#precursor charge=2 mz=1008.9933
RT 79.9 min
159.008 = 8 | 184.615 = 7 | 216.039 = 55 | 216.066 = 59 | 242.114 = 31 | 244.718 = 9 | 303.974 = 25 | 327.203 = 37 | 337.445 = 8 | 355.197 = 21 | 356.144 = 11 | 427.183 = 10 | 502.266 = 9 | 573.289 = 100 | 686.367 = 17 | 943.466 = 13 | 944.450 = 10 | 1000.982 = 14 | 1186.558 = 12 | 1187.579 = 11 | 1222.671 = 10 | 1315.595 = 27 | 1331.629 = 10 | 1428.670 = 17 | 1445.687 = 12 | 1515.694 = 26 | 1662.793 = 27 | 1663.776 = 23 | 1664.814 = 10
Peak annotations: 573.289 y5, 686.367 y6, 943.466 y8, 1186.558 y10, 1315.595 y11, 1428.670 y12, 1515.694 y13, 1662.793 y14, 242.114 b3, 355.197 b4, 502.266 b5, 1331.629 b12, 327.203 a4, 356.144 internal-PEE, 427.183 internal-PEEA
Rank 1: SPGIFSLENEEQLPEEAK
Certainty: 99%
Modifications: none
Calculated mass: 2015.9688 Da
Intensity explained: 58%
Bonds covered: 9 of 17
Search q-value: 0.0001

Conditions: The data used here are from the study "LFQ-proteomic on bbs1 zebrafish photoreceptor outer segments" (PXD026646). Source organism: Danio rerio. The sample: material: photoreceptor outer segments (retina); genotype: bbs1 knockout; time: adult, 5 months; extract: sucrose gradient enriched outer segments. The enzyme used for digestion was trypsin. Acquired on Q Exactive HF with HCD.